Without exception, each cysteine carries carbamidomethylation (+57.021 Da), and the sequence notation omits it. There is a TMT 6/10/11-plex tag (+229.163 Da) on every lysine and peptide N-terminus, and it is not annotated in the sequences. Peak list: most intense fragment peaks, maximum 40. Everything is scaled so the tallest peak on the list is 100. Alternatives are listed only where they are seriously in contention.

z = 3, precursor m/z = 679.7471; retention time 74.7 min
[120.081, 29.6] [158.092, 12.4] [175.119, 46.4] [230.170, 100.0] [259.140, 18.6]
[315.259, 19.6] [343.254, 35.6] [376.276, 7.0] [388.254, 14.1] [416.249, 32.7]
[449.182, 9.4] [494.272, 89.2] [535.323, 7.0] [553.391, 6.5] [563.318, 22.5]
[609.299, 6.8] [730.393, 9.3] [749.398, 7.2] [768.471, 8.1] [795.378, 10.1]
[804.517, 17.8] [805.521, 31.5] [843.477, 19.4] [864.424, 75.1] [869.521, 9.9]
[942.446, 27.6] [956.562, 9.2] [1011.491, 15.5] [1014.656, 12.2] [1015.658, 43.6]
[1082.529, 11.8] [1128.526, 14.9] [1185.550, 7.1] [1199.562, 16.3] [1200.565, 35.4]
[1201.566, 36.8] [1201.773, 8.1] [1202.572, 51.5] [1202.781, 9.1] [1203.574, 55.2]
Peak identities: 175.119 = y1 +R, 768.471 = y7, 869.521 = y8 +T, 730.393 = b5, 843.477 = b6 +L, 956.562 = b7 +L, 158.092 = y1-NH3, 230.170 = tag ion
Proposed sequence: QLDSGLLLVTGPLVINR (85%); alternatively LQDSGLLLVTGPLVINR (5%)
Modified residues: only the fixed ones; Molecular formula: C89[13C]4H162N23[15N]O26; Calculated monoisotopic mass: 2036.2197 Da; Mass error: -0.1 ppm; Bond coverage: 6 of 16; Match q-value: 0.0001; Stretches of unproven order: Q1-G5, L8-V9, G11-N16
Probably co-isolated: WFWDFATR/2 at m/z 679.35, with 494.272 = y4, 563.318 = b2, 609.299 = y5, 749.398 = b3, 795.378 = y6, 864.424 = b4, 942.446 = y7, 1011.491 = b5, 1082.529 = b6

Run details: The sample under study is from Mus musculus. Experimental condition: strain: C57BL/6N; sex: male and female mixed in TMT set. Enzymatic digestion was performed using trypsin. Peptides were fragmented with HCD and the spectra were recorded on Orbitrap Exploris 240.